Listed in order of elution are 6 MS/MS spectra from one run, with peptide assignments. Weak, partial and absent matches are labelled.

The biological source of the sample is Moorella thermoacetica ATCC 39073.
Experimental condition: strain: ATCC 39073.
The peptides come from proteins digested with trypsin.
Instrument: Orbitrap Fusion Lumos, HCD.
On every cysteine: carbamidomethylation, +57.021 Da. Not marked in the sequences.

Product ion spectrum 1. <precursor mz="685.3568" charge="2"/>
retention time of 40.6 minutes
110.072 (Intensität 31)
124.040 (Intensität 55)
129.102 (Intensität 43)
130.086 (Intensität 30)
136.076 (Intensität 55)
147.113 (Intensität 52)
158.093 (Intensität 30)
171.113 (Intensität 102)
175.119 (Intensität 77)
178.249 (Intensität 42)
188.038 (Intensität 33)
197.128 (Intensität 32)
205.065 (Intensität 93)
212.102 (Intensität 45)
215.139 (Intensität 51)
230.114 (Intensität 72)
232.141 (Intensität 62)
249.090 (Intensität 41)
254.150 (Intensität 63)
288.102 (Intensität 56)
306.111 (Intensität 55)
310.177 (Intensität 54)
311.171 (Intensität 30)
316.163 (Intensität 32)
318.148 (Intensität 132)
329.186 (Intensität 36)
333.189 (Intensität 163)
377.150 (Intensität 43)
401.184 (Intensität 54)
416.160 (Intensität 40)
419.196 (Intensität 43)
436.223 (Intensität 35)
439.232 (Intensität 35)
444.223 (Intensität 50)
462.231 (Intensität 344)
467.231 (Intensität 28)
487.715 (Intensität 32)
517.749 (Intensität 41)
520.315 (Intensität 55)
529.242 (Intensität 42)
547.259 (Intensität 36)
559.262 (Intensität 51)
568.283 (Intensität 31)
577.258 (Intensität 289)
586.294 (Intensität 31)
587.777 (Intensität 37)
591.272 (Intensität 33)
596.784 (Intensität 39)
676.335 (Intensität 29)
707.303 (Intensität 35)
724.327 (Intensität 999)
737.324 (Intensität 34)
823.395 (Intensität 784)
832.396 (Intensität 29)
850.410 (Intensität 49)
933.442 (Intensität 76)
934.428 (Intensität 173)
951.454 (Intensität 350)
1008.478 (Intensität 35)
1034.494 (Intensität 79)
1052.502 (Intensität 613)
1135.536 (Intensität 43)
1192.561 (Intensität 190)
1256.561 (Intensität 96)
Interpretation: EINEHNLPLYK 45%
What each peak is: 520.315: y4, 136.076: Imm-Y, 310.177: y2, 147.113: y1, 215.139: a2, 850.410: b7, 129.102: y1-H2O, 329.186: a3, 737.324: b6, 110.072: Imm-H, 130.086: y1-NH3, 832.396: b7-H2O

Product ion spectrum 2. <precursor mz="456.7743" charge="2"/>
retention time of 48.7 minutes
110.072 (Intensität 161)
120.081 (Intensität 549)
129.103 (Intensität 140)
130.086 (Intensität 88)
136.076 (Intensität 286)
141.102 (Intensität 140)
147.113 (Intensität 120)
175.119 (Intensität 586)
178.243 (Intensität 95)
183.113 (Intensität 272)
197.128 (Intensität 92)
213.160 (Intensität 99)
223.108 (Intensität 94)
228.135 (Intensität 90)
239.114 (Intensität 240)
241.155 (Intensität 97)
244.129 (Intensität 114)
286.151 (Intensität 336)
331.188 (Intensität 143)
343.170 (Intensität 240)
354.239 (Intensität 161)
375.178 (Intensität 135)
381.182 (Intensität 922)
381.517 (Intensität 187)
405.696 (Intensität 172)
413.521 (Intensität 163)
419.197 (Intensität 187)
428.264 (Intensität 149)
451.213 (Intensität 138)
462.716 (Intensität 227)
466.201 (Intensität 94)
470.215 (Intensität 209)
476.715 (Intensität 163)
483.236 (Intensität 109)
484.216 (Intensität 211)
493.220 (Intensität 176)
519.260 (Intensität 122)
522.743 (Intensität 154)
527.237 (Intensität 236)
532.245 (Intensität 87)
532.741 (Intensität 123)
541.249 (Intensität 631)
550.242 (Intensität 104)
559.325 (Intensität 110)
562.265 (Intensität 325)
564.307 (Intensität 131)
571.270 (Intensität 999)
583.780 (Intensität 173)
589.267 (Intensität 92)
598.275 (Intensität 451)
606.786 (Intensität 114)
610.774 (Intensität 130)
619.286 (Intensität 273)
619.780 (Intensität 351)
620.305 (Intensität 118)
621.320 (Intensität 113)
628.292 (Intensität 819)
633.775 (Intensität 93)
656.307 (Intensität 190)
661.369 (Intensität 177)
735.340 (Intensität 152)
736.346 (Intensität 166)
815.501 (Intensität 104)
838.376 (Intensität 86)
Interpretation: no reliable match

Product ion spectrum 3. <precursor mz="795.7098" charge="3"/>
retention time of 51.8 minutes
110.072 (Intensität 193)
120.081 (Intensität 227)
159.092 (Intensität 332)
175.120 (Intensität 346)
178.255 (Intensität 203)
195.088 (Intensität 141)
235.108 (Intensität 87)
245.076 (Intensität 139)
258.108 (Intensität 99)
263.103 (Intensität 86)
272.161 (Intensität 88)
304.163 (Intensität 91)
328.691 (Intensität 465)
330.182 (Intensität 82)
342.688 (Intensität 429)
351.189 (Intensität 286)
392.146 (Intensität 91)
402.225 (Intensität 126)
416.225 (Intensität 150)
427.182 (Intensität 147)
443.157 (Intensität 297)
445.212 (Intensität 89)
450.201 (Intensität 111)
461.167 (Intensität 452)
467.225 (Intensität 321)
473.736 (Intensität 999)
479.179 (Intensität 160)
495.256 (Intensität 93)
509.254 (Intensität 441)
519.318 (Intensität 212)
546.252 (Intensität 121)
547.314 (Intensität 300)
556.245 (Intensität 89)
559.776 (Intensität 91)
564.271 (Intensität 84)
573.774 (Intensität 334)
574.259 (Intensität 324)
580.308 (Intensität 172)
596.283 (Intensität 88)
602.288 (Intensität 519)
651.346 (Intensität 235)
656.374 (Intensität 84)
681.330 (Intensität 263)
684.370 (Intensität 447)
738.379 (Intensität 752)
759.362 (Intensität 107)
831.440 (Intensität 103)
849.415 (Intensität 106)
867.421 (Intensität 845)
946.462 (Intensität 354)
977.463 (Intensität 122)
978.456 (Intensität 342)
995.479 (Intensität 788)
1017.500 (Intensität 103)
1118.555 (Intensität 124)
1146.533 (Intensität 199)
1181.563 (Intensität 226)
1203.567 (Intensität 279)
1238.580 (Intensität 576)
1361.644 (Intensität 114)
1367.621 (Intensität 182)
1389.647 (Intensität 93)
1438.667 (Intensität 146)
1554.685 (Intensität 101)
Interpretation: GHRPVHFDAEGWQESAIYER picked at isotope +1 99%
Bonds covered: 17 of 19 | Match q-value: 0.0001
What each peak is: 473.736: b8²⁺, 867.421: y7, 995.479: y8, 738.379: y6, 1238.580: y10, 602.288: b11²⁺, 684.370: b6, 509.254: b9²⁺, 342.688: b6²⁺, 946.462: b8, 175.120: y1, 978.456: y8-NH3, 573.774: b10²⁺, 159.092: Imm-W, 467.225: y3, 547.314: b5, 351.189: b3, 1203.567: b11, 651.346: y5, 120.081: Imm-F, 1181.563: y9, 519.318: a5, 1146.533: b10, 110.072: Imm-H, 1367.621: y11, 580.308: y4, 416.225: b7²⁺, 1438.667: y12, 195.088: b2, 1118.555: a10, 977.463: y8-H2O, 1361.644: a12, 450.201: y3-NH3, 759.362: b13²⁺, 849.415: y7-H2O, 1017.500: b9, 831.440: b7, 258.108: int QE, 1389.647: b12, 304.163: y2, 272.161: int SAI, 596.283: int PVHFD, 235.108: int FD-CO, 263.103: int FD, 656.374: a6

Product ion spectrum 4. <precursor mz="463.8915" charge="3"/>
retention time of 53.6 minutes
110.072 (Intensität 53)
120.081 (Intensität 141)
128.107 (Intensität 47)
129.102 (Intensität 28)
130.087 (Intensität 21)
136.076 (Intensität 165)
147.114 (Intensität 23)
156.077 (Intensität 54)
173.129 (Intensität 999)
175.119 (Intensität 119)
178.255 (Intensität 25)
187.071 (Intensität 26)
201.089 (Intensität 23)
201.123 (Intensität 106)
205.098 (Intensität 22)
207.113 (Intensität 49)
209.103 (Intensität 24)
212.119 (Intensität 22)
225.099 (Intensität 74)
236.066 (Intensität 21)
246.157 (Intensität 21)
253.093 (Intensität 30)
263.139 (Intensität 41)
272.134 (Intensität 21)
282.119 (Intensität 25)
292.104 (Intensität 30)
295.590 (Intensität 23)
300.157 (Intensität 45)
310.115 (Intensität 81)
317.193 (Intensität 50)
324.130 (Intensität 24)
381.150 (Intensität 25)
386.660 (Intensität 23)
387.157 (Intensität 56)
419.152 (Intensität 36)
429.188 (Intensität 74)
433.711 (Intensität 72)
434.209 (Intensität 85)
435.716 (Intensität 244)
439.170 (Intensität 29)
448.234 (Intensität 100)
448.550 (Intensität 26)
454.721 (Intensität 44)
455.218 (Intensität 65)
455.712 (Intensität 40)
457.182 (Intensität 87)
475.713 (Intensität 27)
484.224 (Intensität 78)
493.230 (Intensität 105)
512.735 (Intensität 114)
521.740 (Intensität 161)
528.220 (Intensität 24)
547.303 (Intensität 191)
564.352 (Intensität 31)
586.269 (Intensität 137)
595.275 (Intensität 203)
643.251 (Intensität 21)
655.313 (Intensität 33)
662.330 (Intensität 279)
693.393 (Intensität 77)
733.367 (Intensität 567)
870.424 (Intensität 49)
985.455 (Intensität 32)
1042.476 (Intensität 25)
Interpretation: SIFGDHADVMAAR 99%
Bonds covered: 11 of 12 | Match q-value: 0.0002
What each peak is: 173.129: a2, 733.367: y7, 662.330: y6, 435.716: y8²⁺, 595.275: y11²⁺, 547.303: y5, 521.740: y10²⁺, 120.081: Imm-F, 586.269: y11-H2O²⁺, 175.119: y1, 512.735: y10-H2O²⁺, 201.123: b2, 493.230: y9²⁺, 448.234: y4, 457.182: int FGDH, 310.115: int GDH, 484.224: y9-H2O²⁺, 225.099: int DH-CO, 110.072: Imm-H, 317.193: y3, 870.424: y8, 985.455: y9, 253.093: int DH, 187.071: int AD, 381.150: int GDHA, 1042.476: y10, 209.103: int HA, 324.130: int DHA, 205.098: int FG, 246.157: y2

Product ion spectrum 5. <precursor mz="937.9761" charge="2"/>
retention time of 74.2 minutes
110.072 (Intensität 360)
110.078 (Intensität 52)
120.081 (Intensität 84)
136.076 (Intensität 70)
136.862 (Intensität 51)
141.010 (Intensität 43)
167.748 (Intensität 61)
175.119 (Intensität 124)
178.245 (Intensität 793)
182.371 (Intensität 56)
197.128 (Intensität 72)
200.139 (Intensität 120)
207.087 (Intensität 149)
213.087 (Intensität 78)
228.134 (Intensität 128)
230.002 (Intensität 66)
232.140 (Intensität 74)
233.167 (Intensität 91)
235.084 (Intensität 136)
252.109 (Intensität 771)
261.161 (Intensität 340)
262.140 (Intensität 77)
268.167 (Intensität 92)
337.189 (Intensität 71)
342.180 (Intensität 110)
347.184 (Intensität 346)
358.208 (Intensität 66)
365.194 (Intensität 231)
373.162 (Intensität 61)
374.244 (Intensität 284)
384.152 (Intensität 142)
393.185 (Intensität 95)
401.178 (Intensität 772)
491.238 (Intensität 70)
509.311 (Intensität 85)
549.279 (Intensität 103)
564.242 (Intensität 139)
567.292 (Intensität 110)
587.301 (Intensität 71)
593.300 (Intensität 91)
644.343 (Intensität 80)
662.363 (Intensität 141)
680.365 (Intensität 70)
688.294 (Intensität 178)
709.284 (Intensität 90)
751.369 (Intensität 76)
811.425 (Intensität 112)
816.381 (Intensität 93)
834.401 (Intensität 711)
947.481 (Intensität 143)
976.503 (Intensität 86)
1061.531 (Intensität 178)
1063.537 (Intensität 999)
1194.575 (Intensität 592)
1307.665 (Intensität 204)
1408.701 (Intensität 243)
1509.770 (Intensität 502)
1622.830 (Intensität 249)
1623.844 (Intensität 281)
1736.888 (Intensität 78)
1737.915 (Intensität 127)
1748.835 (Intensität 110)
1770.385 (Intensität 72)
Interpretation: HNITTIMPAYAGIAGMGR picked at isotope +1 99%
Bonds covered: 10 of 17 | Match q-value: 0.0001
What each peak is: 1063.537: y11, 252.109: b2, 1194.575: y12, 1509.770: y15, 110.072: Imm-H, 347.184: b3-H2O, 1623.844: y16 iso1, 1622.830: y16, 1408.701: y14, 365.194: b3, 1307.665: y13, 662.363: b6-H2O, 235.084: b2-NH3, 228.134: int NI, 175.119: y1, 200.139: int NI-CO, 811.425: b7, 567.292: b5, 549.279: b5-H2O, 1736.888: y17, 232.140: y2, 587.301: y6-NH3, 680.365: b6, 491.238: y5, 136.076: Imm-Y

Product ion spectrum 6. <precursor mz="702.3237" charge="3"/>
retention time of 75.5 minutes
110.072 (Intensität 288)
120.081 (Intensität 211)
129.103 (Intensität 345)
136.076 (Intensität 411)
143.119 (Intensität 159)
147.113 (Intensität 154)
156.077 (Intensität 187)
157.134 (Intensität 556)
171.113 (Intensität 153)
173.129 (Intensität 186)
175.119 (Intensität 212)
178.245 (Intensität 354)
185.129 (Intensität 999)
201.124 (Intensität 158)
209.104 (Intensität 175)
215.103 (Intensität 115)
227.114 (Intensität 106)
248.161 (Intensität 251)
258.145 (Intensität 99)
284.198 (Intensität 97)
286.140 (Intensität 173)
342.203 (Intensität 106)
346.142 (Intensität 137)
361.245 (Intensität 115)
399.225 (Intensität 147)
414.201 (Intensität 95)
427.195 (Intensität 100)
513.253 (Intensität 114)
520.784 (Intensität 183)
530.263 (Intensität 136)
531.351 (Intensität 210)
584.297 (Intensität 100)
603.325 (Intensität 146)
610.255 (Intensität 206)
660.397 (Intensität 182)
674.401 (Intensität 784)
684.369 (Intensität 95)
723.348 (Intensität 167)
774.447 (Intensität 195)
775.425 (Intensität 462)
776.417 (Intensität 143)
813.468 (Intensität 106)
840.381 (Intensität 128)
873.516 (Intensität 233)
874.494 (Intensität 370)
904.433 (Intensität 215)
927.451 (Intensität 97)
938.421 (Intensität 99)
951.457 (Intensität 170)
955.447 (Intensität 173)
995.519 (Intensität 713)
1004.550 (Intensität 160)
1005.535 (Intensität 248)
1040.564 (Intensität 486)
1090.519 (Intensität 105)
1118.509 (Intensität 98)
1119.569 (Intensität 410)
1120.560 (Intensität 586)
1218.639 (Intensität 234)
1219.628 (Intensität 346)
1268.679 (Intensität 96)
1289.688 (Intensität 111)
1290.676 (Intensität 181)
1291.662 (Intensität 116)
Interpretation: QENRPAGMAYFDNALAEAH 85%
Bonds covered: 6 of 18 | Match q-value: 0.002
What each peak is: 136.076: Imm-Y, 110.072: Imm-H, 120.081: Imm-F, 156.077: y1, 209.104: y2-H2O, 955.447: b9, 840.381: y8, 227.114: y2, 1090.519: a10, 427.195: y4, 938.421: b9-NH3, 1118.509: b10, 927.451: a9